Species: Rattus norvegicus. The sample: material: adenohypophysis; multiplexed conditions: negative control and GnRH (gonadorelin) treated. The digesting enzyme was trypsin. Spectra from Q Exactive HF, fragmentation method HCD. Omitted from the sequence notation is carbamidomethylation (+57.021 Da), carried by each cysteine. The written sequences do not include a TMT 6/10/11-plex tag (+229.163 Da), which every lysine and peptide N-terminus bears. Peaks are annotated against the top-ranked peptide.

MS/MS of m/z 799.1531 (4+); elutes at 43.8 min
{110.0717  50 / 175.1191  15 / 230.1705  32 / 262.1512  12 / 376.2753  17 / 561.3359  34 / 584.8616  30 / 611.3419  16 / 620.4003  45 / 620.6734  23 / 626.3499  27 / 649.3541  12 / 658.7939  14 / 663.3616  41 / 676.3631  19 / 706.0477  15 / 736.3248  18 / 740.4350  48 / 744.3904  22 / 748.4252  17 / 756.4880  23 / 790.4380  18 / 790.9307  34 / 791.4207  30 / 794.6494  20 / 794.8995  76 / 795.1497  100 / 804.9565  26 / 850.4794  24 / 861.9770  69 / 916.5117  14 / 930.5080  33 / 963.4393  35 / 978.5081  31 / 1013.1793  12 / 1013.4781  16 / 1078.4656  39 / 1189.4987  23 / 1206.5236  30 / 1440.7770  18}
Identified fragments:
175.1191 → y1
262.1512 → y2
561.3359 → y5
676.3631 → y6
963.4393 → y9
1078.4656 → y10
1206.5236 → y11
736.3248 → y13^2
611.3419 → b3
584.8616 → b6^2
740.4350 → b9^2
804.9565 → b10^2
861.9770 → b11^2
930.5080 → b12^2
620.6734 → b12^3
663.3616 → b13^3
706.0477 → b14^3
744.3904 → b15^3
1189.4987 → y11-17
658.7939 → y12-18^2
794.6494 → parent-18^4
794.8995 → parent-17^4
110.0717 → imm(H)
230.1705 → cleaved tag
795.1497 → parent-17^4 M+1
Suggested sequence: FSFLSKPVDENHQQDGDDDSLVSR
P(correct): 99%
Modifications: only the fixed ones
Elemental formula: C132[13C]8H215N35[15N]2O48
Intensity explained: 71%
Cleavages seen: 13 of 23
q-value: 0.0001
Protein match: Nuclear pore complex protein Nup98-Nup96 (Nup98, P49793)
Location: 634-657
Stretches of unproven order: F1-F3, L4-K6, P7-D9, G16-D18, S20-V22
Apparently also in the isolation window: SFANVTEPFK/2 at m/z 799.46, with y1 376.2753, y3 620.4003, b4 649.3541, b5 748.4252, b7 978.5081